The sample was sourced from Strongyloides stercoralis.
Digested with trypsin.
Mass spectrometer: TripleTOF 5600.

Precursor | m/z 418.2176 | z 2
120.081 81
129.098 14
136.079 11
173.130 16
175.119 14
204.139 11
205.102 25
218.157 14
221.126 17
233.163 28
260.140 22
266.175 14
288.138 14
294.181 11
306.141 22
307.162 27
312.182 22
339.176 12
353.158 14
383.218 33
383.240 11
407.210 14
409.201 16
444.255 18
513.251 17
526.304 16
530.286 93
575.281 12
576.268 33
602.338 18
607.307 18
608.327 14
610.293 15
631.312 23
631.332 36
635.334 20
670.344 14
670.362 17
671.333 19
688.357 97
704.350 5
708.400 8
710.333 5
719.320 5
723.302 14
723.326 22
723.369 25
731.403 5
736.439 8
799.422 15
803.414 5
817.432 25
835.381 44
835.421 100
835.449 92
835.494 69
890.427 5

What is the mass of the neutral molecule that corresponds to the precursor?
First m/z − 1.00728, then × 2: 834.421 Da.

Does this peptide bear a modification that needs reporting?
No, nothing to report.

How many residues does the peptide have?
Residue count: 7.

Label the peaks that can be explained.
  175.119 y1 +R
  312.182 y2 +H
  383.218 y3 +A
  530.286 y4 +F
  631.332 y5 +T
  688.357 y6 +G
  306.141 b3 +FGT
  513.251 y4-NH3
  307.162 y5-H2O^2
  670.344 y6-H2O
  671.333 y6-NH3
  288.138 b3-H2O
  835.421 precursor
  120.081 imm(F)

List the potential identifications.
* FGTFAHR - near certain, 99%

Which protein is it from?
Leishmanolysin-like peptidase (A0AAF5DJQ8), residues 281 to 287; it is shared, with other genes numbering 2.

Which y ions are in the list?
y1, y2, y3, y4, y5 and y6.

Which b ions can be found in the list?
b3.